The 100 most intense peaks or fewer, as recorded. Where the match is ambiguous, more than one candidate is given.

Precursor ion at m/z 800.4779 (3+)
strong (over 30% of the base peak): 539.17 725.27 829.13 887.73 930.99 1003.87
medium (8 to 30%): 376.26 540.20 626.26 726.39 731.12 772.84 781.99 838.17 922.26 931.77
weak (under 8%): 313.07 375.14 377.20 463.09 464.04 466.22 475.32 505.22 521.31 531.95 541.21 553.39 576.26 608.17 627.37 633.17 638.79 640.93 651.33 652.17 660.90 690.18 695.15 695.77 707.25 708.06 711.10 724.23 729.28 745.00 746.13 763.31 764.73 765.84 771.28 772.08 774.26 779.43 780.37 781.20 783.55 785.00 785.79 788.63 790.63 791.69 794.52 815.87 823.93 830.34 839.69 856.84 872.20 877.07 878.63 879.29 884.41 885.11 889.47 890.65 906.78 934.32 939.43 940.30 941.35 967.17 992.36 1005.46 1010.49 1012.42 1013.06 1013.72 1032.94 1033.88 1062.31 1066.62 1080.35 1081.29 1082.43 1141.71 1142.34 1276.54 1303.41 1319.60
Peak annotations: y1 +K[+229.1629] (376.26); y2 +Y (539.17); y3 +S (626.26); y4 +V (725.27); b8 (1080.35); b11(2+) +PVL (695.77); b12(2+) +A (731.12); b13(2+) +T (781.20); b15(2+) +IV (887.73); b16(2+) +S (930.99); b14-H2O(2+) (829.13); b17-H2O(2+) (1003.87); b13-H2O(2+) or b13-NH3(2+) (772.84); b14(2+) or y5 (838.17); y6-NH3 or b16-H2O(2+) (922.26); precursor-H2O(3+) (794.52); y1+i (377.20); y2+i (540.20); y3+i (627.37); y4+i (726.39)
Best candidate: [+229.1629]-TYASLTTLPVLATIVSYK[+229.1629]
Confidence in the match: very strong, 99%
Mods: a TMT 6/10/11-plex tag on the N-terminus and a TMT 6/10/11-plex tag on K18
Formula: C107[13C]8H189N21[15N]2O31
Calculated mass: 2398.4129 Da
Share of listed intensity explained: 77%
Bond coverage: 8 of 17
Source protein: Complex I assembly factor TMEM126B, mitochondrial (Tmem126b, Q9D1R1)
Taxon: Mus musculus
Precursor neutral mass: 2398.412 Da

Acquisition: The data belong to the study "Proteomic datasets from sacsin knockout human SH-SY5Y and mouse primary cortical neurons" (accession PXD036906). Organism(s): Mus musculus. Lysates acetone precipitated, reduced, alkylated, trypsin digested, TMT labelled and mixed, high pH reversed-phase fractionated into 24 concatenated fractions; nanoLC C18 on Orbitrap Fusion Lumos in SPS-MS3 mode. The protease used was trypsin. Fragmented by CID. Fragment tolerance: 0.5 m/z.